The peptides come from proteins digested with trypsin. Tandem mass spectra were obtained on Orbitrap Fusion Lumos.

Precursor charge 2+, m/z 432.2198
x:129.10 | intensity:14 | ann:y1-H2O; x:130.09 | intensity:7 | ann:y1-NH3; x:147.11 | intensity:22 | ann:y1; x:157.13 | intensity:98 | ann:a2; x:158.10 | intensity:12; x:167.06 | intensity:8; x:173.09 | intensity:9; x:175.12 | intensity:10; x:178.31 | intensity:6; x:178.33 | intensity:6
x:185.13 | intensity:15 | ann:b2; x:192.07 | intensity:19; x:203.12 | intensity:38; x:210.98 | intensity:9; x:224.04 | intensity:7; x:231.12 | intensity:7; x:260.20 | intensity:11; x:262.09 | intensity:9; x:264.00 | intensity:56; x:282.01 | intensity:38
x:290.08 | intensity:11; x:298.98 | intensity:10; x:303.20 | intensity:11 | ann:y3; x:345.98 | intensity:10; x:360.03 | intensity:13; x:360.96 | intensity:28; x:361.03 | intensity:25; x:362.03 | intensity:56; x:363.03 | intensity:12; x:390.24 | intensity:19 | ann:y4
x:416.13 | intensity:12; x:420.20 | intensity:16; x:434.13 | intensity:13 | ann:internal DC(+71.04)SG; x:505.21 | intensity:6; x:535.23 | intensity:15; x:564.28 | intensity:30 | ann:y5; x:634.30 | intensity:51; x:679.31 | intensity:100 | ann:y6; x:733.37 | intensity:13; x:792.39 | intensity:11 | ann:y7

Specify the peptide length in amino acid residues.
Residue count: 8.

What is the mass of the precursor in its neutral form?
By the relation M = (m/z − 1.00728) × 2, M is 862.425 Da.

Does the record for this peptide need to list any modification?
Yes, as follows: propionamide on C4.

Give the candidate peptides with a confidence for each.
ALDC(+71.04)SGVK (prob. 0.99)